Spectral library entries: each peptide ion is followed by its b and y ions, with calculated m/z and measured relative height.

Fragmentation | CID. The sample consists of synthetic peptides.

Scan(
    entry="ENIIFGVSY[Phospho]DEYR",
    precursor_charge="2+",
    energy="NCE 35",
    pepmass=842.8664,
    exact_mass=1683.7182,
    ms2={244.093: (20, "b2"), 338.182: (40, "y2"), 357.177: (170, "b3"), 467.225: (30, "y3"), 470.261: (110, "b4"), 582.252: (120, "y4"), 608.240: (30, "y9^2+"), 617.329: (150, "b5"), 664.782: (170, "y10^2+"), 674.351: (60, "b6"), 721.324: (50, "y11^2+"), 773.419: (240, "b7"), 778.345: (20, "y12^2+"), 825.281: (370, "y5"), 860.451: (20, "b8"), 912.313: (1000, "y6"), 1011.382: (150, "y7"), 1068.403: (750, "y8"), 1103.481: (20, "b9"), 1215.472: (660, "y9"), 1218.508: (10, "b10"), 1328.556: (160, "y10"), 1347.550: (30, "b11"), 1441.640: (20, "y11"), 1510.614: (20, "b12")}
)

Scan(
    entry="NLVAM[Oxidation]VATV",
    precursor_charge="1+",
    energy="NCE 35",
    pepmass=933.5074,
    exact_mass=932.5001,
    ms2={327.203: (30, "b3"), 389.239: (70, "y4"), 398.240: (30, "b4"), 536.275: (90, "y5"), 545.275: (180, "b5"), 607.312: (160, "y6"), 644.344: (670, "b6"), 706.380: (60, "y7"), 715.381: (540, "b7"), 816.428: (1000, "b8"), 819.464: (20, "y8")}
)

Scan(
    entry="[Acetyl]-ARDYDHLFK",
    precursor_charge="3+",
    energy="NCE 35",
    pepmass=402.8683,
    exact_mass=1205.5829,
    ms2={147.113: (150, "y1"), 204.136: (30, "y3^2+"), 270.156: (40, "b2"), 272.666: (650, "y4^2+"), 274.627: (60, "b4^2+"), 294.181: (270, "y2"), 330.179: (60, "y5^2+"), 332.140: (30, "b5^2+"), 385.183: (1000, "b3"), 407.265: (110, "y3"), 411.711: (200, "y6^2+"), 457.212: (630, "b7^2+"), 469.224: (30, "y7^2+"), 530.746: (280, "b8^2+"), 544.324: (160, "y4"), 547.275: (80, "y8^2+"), 548.246: (180, "b4"), 659.351: (70, "y5"), 663.273: (650, "b5"), 800.332: (160, "b6"), 913.416: (10, "b7")}
)